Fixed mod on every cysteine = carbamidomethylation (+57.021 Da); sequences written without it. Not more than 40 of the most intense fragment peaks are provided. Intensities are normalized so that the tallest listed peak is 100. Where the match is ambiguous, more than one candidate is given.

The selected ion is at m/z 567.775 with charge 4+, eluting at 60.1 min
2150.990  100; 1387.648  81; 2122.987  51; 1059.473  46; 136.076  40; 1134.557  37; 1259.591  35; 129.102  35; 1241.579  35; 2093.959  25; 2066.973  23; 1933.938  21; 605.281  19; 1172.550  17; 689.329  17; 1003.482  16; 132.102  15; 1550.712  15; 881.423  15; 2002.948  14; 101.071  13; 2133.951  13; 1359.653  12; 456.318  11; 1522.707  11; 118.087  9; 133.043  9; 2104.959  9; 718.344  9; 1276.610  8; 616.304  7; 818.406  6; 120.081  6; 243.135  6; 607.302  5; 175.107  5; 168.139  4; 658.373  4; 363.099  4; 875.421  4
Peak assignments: imm(Q) = 101.071; y1+ = 118.087; imm(C(cam)) = 133.043; imm(Y) = 136.076; y2+ = 175.107; y5+ = 605.281; b14+++ = 607.302; y7+ = 881.423; b8+ = 1059.473; b9+ = 1172.550; b10-H2O+ = 1241.579; b10+ = 1259.591; a11+ = 1359.653; b11+ = 1387.648; a12+ = 1522.707; b12+ = 1550.712; b15+ = 1933.938; b16+ = 2093.959; a17+ = 2122.987; b17-NH3+ = 2133.951; b17+ = 2150.990
Proposed peptide: RTQCQNRDLSQYIRNCGV, probability 99%
PTMs: only the fixed ones | Formula: C90H150N34O31S2 | Explained intensity: 71% | Cleavages seen: 10 of 17 | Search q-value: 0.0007 | From protein: Lysozyme C-1 (Lyz1, P17897) | Location: 131-148 | Precursor neutral mass: 2267.071 Da | Stretches of unproven order: R1-D8

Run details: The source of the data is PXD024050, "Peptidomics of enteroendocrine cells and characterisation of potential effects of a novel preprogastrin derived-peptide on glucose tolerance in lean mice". Species of origin: Mus musculus. Measurement was carried out with no protease digestion. The measurements were made on Q Exactive.